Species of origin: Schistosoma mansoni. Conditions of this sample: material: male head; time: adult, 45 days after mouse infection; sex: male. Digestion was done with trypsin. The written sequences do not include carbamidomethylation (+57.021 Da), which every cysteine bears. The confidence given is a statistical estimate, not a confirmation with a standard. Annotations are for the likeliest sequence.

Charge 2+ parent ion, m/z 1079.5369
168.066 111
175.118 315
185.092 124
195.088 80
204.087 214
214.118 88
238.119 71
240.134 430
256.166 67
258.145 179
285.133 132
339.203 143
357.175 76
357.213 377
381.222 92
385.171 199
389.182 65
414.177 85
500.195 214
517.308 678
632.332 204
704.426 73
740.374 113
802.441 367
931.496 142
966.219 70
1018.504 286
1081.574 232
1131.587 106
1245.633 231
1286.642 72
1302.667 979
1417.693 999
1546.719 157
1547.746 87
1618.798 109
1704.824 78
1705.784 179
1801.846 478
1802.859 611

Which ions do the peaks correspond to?
175.118 y1 | 185.092 internal PS | 240.134 b2-H2O | 258.145 b2 | 339.203 b3-H2O | 357.213 b3 | 385.171 internal PSAE | 500.195 internal PSAEN[Deamidated] | 517.308 y4 | 632.332 y5 | 802.441 y7 | 931.496 y8 | 1018.504 y9 | 1131.587 y10 | 1245.633 y11 | 1302.667 y12 | 1417.693 y13 | 1546.719 y14 | 1704.824 y16 | 1801.846 y17 | 1802.859 y17 isotope

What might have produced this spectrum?
EKVPSAEN[Deamidated]GNLSEAVDTQLR (confidence 99%)